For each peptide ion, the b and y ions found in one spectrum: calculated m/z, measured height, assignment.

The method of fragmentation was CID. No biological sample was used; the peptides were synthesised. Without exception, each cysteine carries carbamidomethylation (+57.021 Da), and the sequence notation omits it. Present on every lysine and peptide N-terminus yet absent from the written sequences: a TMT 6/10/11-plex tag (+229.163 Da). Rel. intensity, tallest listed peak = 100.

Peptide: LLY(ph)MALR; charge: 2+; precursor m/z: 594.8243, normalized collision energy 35
pk 175.1190 19 y1 / pk 288.2030 23 y2 / pk 343.2543 47 b1 / pk 359.2401 6 y3 /
pk 367.1588 1 y5++ / pk 423.7008 3 y6++ / pk 456.3383 47 b2 / pk 490.2806 12 y4 /
pk 699.3680 25 b3 / pk 733.3103 43 y5 / pk 830.4085 36 b4 / pk 846.3943 67 y6 /
pk 901.4456 100 b5 / pk 1014.5297 77 b6

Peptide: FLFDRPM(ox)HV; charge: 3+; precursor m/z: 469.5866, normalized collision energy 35
pk 402.1806 1 y3 / pk 454.7632 16 b5++ / pk 490.3227 7 b2 / pk 499.2333 2 y4 /
pk 503.2896 2 b6++ / pk 576.8073 22 b7++ / pk 637.3911 3 b3 / pk 645.3367 100 b8++ /
pk 655.3344 16 y5 / pk 752.4180 12 b4

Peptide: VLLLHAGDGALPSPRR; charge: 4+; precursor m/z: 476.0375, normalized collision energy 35
pk 175.1190 4 y1 / pk 214.6400 1 y3++ / pk 306.6824 20 y5++ / pk 329.2386 2 b1 /
pk 363.2245 4 y6++ / pk 403.2785 57 b5++ / pk 411.8864 100 y12+++ / pk 427.2538 52 y8++ /
pk 428.2728 38 y3 / pk 438.7971 40 b6++ / pk 442.3227 8 b2 / pk 449.5811 4 y13+++ /
pk 467.3078 10 b7++ / pk 484.7672 3 y9++ / pk 513.2780 89 y10++ / pk 515.3049 5 y4 /
pk 524.8213 18 b8++ / pk 548.7965 90 y11++ / pk 553.3320 12 b9++ / pk 555.4067 34 b3 /
pk 576.3437 4 b15+++ / pk 588.8505 36 b10++ / pk 612.3576 12 y5 / pk 617.3260 32 y12++ /
pk 645.3926 16 b11++ / pk 668.4908 88 b4 / pk 673.8680 3 y13++ / pk 805.5497 1 b5 /
pk 853.5002 2 y8

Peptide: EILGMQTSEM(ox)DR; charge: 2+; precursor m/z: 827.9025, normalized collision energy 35
pk 359.2128 50 b1 / pk 472.2969 100 b2 / pk 585.3809 100 b3 / pk 773.4429 100 b5 /
pk 901.5015 50 b6 / pk 1070.4241 100 y9 / pk 1183.5082 50 y10 / pk 1218.6238 50 b9 /
pk 1480.6862 50 b11

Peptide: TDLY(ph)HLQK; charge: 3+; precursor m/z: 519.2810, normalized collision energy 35
pk 252.6708 2 y2++ / pk 309.2128 3 y3++ / pk 331.2179 2 b1 / pk 376.2757 34 y1 /
pk 377.7423 18 y4++ / pk 446.2448 18 b2 / pk 470.2124 100 b5++ / pk 504.3343 64 y2 /
pk 526.7544 8 b6++ / pk 555.7991 23 y6++ / pk 559.3289 4 b3 / pk 590.7837 19 b7++ /
pk 613.3126 3 y7++ / pk 617.4184 26 y3 / pk 754.4773 1 y4 / pk 802.3586 14 b4 /
pk 939.4175 7 b5

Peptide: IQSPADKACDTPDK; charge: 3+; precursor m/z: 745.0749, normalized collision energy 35
pk 343.2543 7 b1 / pk 376.2757 26 y1 / pk 471.3128 7 b2 / pk 491.3027 3 y2 /
pk 558.3448 7 b3 / pk 588.3555 11 y3 / pk 599.8635 7 b7++ / pk 635.3820 8 b8++ /
pk 689.4031 45 y4 / pk 696.8815 50 y8++ / pk 715.3973 9 b9++ / pk 726.4348 2 b5 /
pk 772.9108 100 b10++ / pk 804.4301 2 y5 / pk 823.4346 11 b11++ / pk 838.4399 12 y11++ /
pk 841.4617 28 b6 / pk 881.9559 10 y12++ / pk 929.4745 36 b13++ / pk 945.9852 1 y13++ /
pk 964.4607 2 y6 / pk 1035.4978 2 y7 / pk 1392.7557 1 y8

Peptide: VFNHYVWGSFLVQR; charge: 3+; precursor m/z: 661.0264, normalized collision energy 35
pk 303.1775 3 y2 / pk 329.2386 2 b1 / pk 364.2081 85 b4++ / pk 402.2459 6 y3 /
pk 403.7296 2 y7++ / pk 445.7397 80 b5++ / pk 476.3070 3 b2 / pk 495.2740 72 b6++ /
pk 496.7693 7 y8++ / pk 515.3300 8 y4 / pk 546.3035 2 y9++ / pk 588.3136 28 b7++ /
pk 590.3500 41 b3 / pk 616.8243 36 b8++ / pk 627.8351 2 y10++ / pk 696.3646 3 y11++ /
pk 727.4089 45 b4 / pk 733.8746 4 b10++ / pk 749.4304 18 y6 / pk 790.4166 11 b11++ /
pk 806.4519 59 y7 / pk 826.9202 1 y13++ / pk 839.9508 3 b12++ / pk 890.4722 5 b5 /
pk 903.9801 2 b13++ / pk 989.5406 5 b6 / pk 992.5312 100 y8 / pk 1091.5996 41 y9 /
pk 1254.6630 4 y10

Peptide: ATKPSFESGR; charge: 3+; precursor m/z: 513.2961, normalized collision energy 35
pk 175.1190 6 y1 / pk 232.1404 1 y2 / pk 301.2073 6 b1 / pk 319.1725 32 y3 /
pk 380.2601 24 b3++ / pk 402.2550 5 b2 / pk 428.7865 2 b4++ / pk 448.2150 3 y4 /
pk 472.3025 9 b5++ / pk 545.8367 17 b6++ / pk 568.8167 6 y8++ / pk 595.2834 5 y5 /
pk 610.3580 100 b7++ / pk 619.3406 15 y9++ / pk 653.8740 21 b8++ / pk 682.3155 32 y6 /
pk 759.5129 2 b3 / pk 779.3682 18 y7

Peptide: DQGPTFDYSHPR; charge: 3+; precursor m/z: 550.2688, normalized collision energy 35
pk 175.1190 9 y1 / pk 205.1190 8 y3++ / pk 248.6350 12 y4++ / pk 272.1717 69 y2 /
pk 330.1666 37 y5++ / pk 345.1971 22 b1 / pk 387.6801 23 y6++ / pk 409.2306 43 y3 /
pk 461.2143 39 y7++ / pk 473.2557 20 b2 / pk 496.2627 100 y4 / pk 511.7382 3 y8++ /
pk 530.2772 86 b3 / pk 560.2645 8 y9++ / pk 588.7753 7 y10++ / pk 627.3300 3 b4 /
pk 652.8046 6 y11++ / pk 659.3260 72 y5 / pk 689.3173 48 b10++ / pk 728.3776 70 b5 /
pk 737.8436 7 b11++ / pk 774.3529 84 y6 / pk 875.4460 12 b6 / pk 921.4213 28 y7 /
pk 990.4730 39 b7 / pk 1022.4690 7 y8 / pk 1153.5364 4 b8 / pk 1240.5684 8 b9